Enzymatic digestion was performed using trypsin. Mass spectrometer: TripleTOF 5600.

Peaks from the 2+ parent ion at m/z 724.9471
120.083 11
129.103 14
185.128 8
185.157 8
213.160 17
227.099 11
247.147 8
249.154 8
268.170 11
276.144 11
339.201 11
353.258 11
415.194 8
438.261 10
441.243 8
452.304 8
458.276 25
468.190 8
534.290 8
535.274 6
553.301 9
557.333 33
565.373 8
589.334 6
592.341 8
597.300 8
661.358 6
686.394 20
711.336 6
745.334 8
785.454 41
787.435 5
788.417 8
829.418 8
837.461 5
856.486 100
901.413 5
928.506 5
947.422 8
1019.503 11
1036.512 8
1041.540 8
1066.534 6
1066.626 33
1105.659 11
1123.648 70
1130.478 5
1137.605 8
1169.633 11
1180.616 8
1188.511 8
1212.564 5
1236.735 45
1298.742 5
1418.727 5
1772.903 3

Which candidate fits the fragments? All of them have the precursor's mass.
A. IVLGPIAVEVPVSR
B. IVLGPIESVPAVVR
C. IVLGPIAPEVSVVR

Selected: A, IVLGPIAVEVPVSR.

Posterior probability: 99%
Peak identities: internal IA = 185.128; b2 = 213.160; y4-NH3 = 441.243; y4 = 458.276; y5 = 557.333; y6 = 686.394; y7 = 785.454; y8 = 856.486; y10 = 1066.626; y11 = 1123.648; y12 = 1236.735